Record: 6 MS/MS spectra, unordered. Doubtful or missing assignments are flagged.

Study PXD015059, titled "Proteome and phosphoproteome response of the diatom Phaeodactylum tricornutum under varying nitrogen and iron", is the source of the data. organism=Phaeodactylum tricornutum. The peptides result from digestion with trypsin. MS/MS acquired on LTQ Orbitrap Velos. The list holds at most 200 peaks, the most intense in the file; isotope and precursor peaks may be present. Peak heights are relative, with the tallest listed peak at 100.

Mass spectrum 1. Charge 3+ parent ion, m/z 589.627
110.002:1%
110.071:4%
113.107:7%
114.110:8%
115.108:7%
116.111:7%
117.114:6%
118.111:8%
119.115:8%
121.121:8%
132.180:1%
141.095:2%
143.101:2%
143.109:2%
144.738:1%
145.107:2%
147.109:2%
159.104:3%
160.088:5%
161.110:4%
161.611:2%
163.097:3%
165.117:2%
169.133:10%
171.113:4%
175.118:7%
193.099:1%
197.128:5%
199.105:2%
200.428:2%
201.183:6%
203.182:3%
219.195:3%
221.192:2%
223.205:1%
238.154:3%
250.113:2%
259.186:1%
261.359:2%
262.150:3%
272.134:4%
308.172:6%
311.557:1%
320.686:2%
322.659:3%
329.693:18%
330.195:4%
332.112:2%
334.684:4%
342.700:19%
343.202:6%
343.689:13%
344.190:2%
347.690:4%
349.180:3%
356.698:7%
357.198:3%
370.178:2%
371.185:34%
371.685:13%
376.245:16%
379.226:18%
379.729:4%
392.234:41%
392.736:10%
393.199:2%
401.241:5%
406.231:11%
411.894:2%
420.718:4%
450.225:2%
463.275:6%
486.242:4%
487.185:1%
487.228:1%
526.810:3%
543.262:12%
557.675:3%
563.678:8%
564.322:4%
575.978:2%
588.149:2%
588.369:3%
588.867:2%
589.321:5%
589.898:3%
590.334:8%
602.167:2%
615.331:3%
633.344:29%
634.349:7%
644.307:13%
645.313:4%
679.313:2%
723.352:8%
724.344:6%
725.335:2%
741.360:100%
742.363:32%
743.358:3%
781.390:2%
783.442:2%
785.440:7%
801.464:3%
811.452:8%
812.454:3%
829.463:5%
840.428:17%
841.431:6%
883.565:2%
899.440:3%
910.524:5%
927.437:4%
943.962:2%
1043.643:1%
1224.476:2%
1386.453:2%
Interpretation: [+304.2054]-ASTS[+79.9663]PVVPTGHSSR [98%]
Source protein: Uncharacterized protein (PTTT1_LOCUS22585, A0A8J9S901) | Position in protein: 57-70
Peaks accounted for: 175.118 (y1); 262.150 (y2); 349.180 (y3); 486.242 (y4); 543.262 (y5); 272.134 (y5++); 644.307 (y6); 322.659 (y6++); 741.360 (y7); 371.185 (y7++); 840.428 (y8); 420.718 (y8++); 376.245 (b1); 463.275 (b2); 564.322 (b3); 927.437 (b6); 723.352 (y7-H2O); 724.344 (y7-NH3); 633.344 (b4-H3PO4); 829.463 (b6-H3PO4); 169.133 (int. PV-CO); 171.113 (int. PT-CO); 197.128 (int. PV); 199.105 (int. PT); 110.071 (immonium H); 113.107 (reporter); 114.110 (reporter); 115.108 (reporter); 116.111 (reporter); 117.114 (reporter); 118.111 (reporter); 119.115 (reporter); 121.121 (reporter); 371.685 (y7++ isotope); 634.349 (b4-H3PO4 isotope); 645.313 (y6 isotope); 742.363 (y7 isotope); 841.431 (y8 isotope)

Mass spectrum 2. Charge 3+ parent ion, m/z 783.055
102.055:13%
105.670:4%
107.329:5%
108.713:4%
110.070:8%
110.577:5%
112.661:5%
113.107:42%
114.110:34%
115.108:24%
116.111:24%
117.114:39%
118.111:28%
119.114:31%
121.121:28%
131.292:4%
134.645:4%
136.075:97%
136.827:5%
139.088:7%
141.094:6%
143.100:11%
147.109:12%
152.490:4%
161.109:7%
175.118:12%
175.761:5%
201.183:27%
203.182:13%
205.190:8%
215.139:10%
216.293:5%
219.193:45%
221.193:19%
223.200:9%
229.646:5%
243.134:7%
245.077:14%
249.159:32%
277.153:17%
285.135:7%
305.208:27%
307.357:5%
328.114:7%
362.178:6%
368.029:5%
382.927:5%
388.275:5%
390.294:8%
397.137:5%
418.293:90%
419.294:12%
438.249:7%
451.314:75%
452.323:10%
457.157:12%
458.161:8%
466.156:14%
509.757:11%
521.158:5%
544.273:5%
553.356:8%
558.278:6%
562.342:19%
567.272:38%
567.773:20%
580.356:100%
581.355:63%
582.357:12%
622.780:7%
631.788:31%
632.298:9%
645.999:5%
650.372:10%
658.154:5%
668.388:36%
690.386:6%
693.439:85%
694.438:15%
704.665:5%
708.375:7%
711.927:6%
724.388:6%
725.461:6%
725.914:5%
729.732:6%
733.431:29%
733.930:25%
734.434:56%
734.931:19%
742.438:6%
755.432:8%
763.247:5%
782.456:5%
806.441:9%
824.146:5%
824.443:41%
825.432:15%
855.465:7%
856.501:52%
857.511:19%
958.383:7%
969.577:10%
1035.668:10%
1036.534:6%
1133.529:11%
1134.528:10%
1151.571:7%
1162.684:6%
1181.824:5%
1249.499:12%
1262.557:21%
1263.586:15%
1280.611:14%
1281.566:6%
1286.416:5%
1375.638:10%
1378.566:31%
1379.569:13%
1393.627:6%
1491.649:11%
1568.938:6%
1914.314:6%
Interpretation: [+304.2054]-IYSSS[+79.9663]PDDELYLEK[+304.2054] [80%]; [+304.2054]-IYSS[+79.9663]SPDDELYLEK[+304.2054] [15%]
Source protein: PDZ domain-containing protein (PHATRDRAFT_48002, B7G5M6) | Position in protein: 1134-1147
Peaks accounted for (top candidate): 451.314 (y1); 580.356 (y2); 693.439 (y3); 856.501 (y4); 969.577 (y5); 418.293 (b1); 668.388 (b3); 1378.566 (b9); 1491.649 (b10); 562.342 (y2-H2O); 650.372 (b3-H2O); 824.443 (b5-H3PO4); 390.294 (a1); 553.356 (a2); 215.139 (int. EL-CO); 243.134 (int. EL); 245.077 (int. DE); 249.159 (int. LY-CO); 277.153 (int. LY); 328.114 (int. PDD); 102.055 (immonium E); 136.075 (immonium Y); 305.208 (whole tag); 113.107 (reporter); 114.110 (reporter); 115.108 (reporter); 116.111 (reporter); 117.114 (reporter); 118.111 (reporter); 119.114 (reporter); 121.121 (reporter); 419.294 (b1 isotope); 581.355 (y2 isotope); 582.357 (y2 2nd isotope); 694.438 (y3 isotope); 857.511 (y4 isotope); 1379.569 (b9 isotope)

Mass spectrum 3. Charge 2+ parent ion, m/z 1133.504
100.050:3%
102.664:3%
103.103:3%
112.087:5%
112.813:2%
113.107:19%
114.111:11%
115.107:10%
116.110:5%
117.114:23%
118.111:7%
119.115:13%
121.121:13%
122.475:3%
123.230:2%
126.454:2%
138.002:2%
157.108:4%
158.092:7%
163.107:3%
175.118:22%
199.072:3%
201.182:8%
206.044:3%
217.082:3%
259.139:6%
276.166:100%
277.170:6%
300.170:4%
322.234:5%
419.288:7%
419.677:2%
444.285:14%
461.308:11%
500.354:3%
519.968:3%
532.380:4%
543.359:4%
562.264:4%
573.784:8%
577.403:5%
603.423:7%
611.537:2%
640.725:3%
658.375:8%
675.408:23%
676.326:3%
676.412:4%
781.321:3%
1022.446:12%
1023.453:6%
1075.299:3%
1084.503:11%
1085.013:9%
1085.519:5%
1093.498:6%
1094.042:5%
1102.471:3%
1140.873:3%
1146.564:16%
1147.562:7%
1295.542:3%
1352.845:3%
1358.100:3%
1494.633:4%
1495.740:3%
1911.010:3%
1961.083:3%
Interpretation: [+304.2054]-RVDS[+79.9663]EASDMSELGNDTR [80%]; [+304.2054]-RVDSEAS[+79.9663]DMSELGNDTR [5%]
Peaks accounted for (top candidate): 175.118 (y1); 276.166 (y2); 562.264 (y5); 1022.446 (y9); 1295.542 (y12); 461.308 (b1); 675.408 (b3); 157.108 (y1-H2O); 158.092 (y1-NH3); 259.139 (y2-NH3); 543.359 (b2-NH3); 658.375 (b3-NH3); 1146.564 (b8-H3PO4); 573.784 (b8-H3PO4++); 532.380 (a2); 1084.503 (p-H3PO4++); 199.072 (int. SE-H2O); 217.082 (int. SE); 112.087 (immonium R-NH3); 113.107 (reporter); 114.111 (reporter); 115.107 (reporter); 116.110 (reporter); 117.114 (reporter); 118.111 (reporter); 119.115 (reporter); 121.121 (reporter); 277.170 (y2 isotope); 676.412 (b3 isotope); 1023.453 (y9 isotope); 1085.013 (p-H3PO4++ isotope); 1085.519 (p-H3PO4++ 2nd isotope); 1147.562 (b8-H3PO4 isotope)

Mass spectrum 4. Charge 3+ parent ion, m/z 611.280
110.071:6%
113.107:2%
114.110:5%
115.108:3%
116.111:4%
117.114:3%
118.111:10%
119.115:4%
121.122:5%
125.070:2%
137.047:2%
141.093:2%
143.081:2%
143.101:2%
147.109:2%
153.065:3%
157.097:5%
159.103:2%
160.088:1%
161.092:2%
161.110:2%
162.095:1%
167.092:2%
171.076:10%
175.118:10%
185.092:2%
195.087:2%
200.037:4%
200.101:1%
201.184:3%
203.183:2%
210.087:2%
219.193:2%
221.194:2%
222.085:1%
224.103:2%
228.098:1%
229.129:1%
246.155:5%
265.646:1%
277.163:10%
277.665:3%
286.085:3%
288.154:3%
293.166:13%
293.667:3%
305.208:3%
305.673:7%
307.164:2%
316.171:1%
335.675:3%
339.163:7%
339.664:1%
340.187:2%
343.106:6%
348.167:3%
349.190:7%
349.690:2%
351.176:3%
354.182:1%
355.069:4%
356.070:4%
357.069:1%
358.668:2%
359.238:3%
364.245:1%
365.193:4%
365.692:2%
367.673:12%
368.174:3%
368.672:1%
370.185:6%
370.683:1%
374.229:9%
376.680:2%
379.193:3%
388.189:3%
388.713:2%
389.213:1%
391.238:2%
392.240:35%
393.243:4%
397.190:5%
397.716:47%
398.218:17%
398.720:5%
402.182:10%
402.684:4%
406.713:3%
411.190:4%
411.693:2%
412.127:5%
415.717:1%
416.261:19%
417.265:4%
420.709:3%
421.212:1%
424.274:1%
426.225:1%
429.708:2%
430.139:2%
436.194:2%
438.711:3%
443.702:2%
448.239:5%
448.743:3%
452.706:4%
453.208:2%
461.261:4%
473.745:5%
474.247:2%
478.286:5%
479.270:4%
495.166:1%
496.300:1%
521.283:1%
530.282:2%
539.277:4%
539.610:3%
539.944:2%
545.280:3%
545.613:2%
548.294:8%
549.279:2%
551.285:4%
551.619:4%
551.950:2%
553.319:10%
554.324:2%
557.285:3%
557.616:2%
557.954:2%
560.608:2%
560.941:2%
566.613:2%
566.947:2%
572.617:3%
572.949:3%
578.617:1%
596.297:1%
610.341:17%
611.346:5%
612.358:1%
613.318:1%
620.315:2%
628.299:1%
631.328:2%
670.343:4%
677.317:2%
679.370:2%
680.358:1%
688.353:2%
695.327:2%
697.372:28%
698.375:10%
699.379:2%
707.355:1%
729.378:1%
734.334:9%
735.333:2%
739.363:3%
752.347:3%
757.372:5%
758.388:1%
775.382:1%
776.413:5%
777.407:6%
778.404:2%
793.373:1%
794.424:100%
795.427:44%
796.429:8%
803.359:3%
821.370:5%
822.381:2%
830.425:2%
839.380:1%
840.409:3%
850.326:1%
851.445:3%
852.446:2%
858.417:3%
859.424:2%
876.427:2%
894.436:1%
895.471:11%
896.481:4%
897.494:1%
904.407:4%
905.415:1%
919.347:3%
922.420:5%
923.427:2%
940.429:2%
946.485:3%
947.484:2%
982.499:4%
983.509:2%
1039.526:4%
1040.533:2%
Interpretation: [+304.2054]-SSS[+79.9663]M[+15.9949]GSTPSGHGIAR [85%]; [+304.2054]-S[+79.9663]SSM[+15.9949]GSTPSGHGIAR [5%]; [+304.2054]-SS[+79.9663]SM[+15.9949]GSTPSGHGIAR [5%]
Source protein: Ankyrin repeat protein (PHATRDRAFT_42720, B7FPA9) | Position in protein: 470-484
Peaks accounted for (top candidate): 175.118 (y1); 246.155 (y2); 359.238 (y3); 416.261 (y4); 553.319 (y5); 277.163 (y5++); 305.673 (y6++); 697.372 (y7); 349.190 (y7++); 794.424 (y8); 397.716 (y8++); 895.471 (y9); 448.239 (y9++); 982.499 (y10); 1039.526 (y11); 392.240 (b1); 479.270 (b2); 850.326 (b5); 229.129 (y2-NH3); 340.187 (y7-H2O++); 776.413 (y8-H2O); 388.713 (y8-H2O++); 628.299 (y13-H3PO4++); 461.261 (b2-H2O); 548.294 (b3-H3PO4); 695.327 (b4-H3PO4); 752.347 (b5-H3PO4); 839.380 (b6-H3PO4); 919.347 (b6-H2O); 940.429 (b7-H3PO4); 364.245 (a1); 578.617 (p-H3PO4+++); 157.097 (int. PS-CO); 167.092 (int. GH-CO); 185.092 (int. PS); 195.087 (int. GH); 365.193 (int. GHGI); 436.194 (int. PSGHG); 549.279 (int. PSGHGI); 110.071 (immonium H); 113.107 (reporter); 114.110 (reporter); 115.108 (reporter); 116.111 (reporter); 117.114 (reporter); 118.111 (reporter); 119.115 (reporter); 121.122 (reporter); 277.665 (y5++ isotope); 349.690 (y7++ isotope); 389.213 (y8-H2O++ isotope); 393.243 (b1 isotope); 398.218 (y8++ isotope); 398.720 (y8++ 2nd isotope); 417.265 (y4 isotope); 448.743 (y9++ isotope); 554.324 (y5 isotope); 698.375 (y7 isotope); 699.379 (y7 2nd isotope); 795.427 (y8 isotope); 796.429 (y8 2nd isotope); 896.481 (y9 isotope); 983.509 (y10 isotope); 1040.533 (y11 isotope)

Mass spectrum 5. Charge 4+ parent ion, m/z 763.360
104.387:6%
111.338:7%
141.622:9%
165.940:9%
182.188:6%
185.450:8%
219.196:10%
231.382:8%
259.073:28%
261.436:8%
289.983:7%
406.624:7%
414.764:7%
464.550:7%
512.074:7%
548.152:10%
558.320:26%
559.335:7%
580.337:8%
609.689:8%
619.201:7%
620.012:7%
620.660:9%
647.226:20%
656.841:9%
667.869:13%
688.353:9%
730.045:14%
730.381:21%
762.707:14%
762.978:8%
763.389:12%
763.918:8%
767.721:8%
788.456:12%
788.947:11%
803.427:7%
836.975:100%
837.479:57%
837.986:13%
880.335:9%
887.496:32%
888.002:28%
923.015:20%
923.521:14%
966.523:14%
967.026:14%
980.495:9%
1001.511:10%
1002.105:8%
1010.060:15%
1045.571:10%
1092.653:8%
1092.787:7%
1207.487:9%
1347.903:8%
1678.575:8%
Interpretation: [+42.0106]-SM[+15.9949]SDS[+79.9663]VSEASSATPLQVK[+304.2054]DESISPR [35%]; [+42.0106]-S[+79.9663]M[+15.9949]SDSVSEASSATPLQVK[+304.2054]DESISPR [30%]; [+42.0106]-SM[+15.9949]S[+79.9663]DSVSEASSATPLQVK[+304.2054]DESISPR [20%]; [+42.0106]-SM[+15.9949]SDSVS[+79.9663]EASSATPLQVK[+304.2054]DESISPR [5%]
Source protein: Uncharacterized protein (PTTT1_LOCUS17672, A0A8J9S7D4) | Position in protein: 2-26
Peaks accounted for (top candidate): 688.353 (y6); 667.869 (y9++); 788.456 (y11++); 836.975 (y12++); 558.320 (y12+++); 887.496 (y13++); 923.015 (y14++); 966.523 (y15++); 1010.060 (y16++); 1045.571 (y17++); 259.073 (b2-H2O); 548.152 (b5-H3PO4); 647.226 (b6-H3PO4); 837.479 (y12++ isotope); 837.986 (y12++ 2nd isotope); 888.002 (y13++ isotope); 923.521 (y14++ isotope); 967.026 (y15++ isotope)

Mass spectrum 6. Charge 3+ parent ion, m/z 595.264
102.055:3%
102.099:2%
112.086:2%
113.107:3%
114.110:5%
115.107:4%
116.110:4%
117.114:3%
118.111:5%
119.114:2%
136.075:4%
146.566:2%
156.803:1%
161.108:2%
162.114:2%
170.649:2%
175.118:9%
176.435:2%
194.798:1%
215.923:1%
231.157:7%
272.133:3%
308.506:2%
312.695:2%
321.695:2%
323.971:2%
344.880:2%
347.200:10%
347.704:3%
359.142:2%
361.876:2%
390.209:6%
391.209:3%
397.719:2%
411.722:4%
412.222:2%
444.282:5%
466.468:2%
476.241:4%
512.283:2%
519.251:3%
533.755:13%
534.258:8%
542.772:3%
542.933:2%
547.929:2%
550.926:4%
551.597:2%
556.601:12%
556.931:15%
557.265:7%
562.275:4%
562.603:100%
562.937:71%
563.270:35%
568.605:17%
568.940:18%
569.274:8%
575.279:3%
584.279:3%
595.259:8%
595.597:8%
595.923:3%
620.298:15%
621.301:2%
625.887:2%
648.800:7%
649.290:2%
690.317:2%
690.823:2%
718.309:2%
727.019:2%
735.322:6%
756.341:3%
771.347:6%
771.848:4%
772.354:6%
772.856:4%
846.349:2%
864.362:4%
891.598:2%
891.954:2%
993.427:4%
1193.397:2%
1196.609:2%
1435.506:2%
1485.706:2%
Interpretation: [+304.2054]-RYS[+79.9663]EEDTETNR [99%]
Source protein: C2H2-type domain-containing protein (PTTT1_LOCUS23395, A0A8J9X3M1) | Position in protein: 196-206
Peaks accounted for: 175.118 (y1); 390.209 (y3); 519.251 (y4); 620.298 (y5); 735.322 (y6); 864.362 (y7); 993.427 (y8); 231.157 (b1++); 312.695 (b2++); 272.133 (y2-NH3); 718.309 (y6-NH3); 846.349 (y7-H2O); 347.200 (b3-H3PO4++); 411.722 (b4-H3PO4++); 476.241 (b5-H3PO4++); 533.755 (b6-H3PO4++); 584.279 (b7-H3PO4++); 648.800 (b8-H3PO4++); 756.341 (b10-H3PO4++); 562.603 (p-H3PO4+++); 595.259 (p+++); 102.055 (immonium E); 112.086 (immonium R-NH3); 136.075 (immonium Y); 113.107 (reporter); 114.110 (reporter); 115.107 (reporter); 116.110 (reporter); 117.114 (reporter); 118.111 (reporter); 119.114 (reporter); 347.704 (b3-H3PO4++ isotope); 391.209 (y3 isotope); 412.222 (b4-H3PO4++ isotope); 534.258 (b6-H3PO4++ isotope); 562.937 (p-H3PO4+++ isotope); 563.270 (p-H3PO4+++ 2nd isotope); 595.597 (p+++ isotope); 621.301 (y5 isotope)